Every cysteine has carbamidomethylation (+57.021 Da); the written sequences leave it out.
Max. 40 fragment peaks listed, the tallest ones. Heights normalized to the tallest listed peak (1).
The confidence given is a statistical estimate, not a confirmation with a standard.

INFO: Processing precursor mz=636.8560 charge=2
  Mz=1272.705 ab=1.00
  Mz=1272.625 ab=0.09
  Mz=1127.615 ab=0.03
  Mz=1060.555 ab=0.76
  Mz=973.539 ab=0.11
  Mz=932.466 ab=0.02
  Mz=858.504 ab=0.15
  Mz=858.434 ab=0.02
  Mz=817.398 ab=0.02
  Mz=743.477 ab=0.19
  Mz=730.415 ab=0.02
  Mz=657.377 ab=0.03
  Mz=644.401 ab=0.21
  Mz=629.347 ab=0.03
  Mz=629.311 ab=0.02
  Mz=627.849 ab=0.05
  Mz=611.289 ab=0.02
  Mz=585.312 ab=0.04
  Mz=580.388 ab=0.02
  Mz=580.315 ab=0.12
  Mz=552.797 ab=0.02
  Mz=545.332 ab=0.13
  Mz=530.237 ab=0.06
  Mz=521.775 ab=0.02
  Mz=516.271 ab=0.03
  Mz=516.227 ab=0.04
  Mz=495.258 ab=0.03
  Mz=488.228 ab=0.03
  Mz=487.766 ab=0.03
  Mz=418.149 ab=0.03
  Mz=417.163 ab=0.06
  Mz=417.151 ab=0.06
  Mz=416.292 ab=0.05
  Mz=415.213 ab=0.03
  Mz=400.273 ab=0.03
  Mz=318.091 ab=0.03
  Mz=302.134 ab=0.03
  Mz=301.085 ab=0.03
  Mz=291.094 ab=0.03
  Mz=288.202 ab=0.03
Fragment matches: y3 +IRK at 416.292; y4 +E at 545.332; y5 +V at 644.401; y6 +V at 743.477; y7 +D at 858.504; y8 +D at 973.539; y9 +S at 1060.555; y10++ +V at 580.315; b4 at 415.213; b5 +D at 530.237; b6 +V at 629.311; y9-H2O++ at 521.775; b6-H2O at 611.289; parent-H2O++ at 627.849; parent at 1272.705; VSD internal at 302.134; SDD internal at 318.091
Possible peptides:
#1 LVSDDVVEIRK - 0.50
#2 LVSDDVVELRK - 0.50

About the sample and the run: Cleaved with trypsin.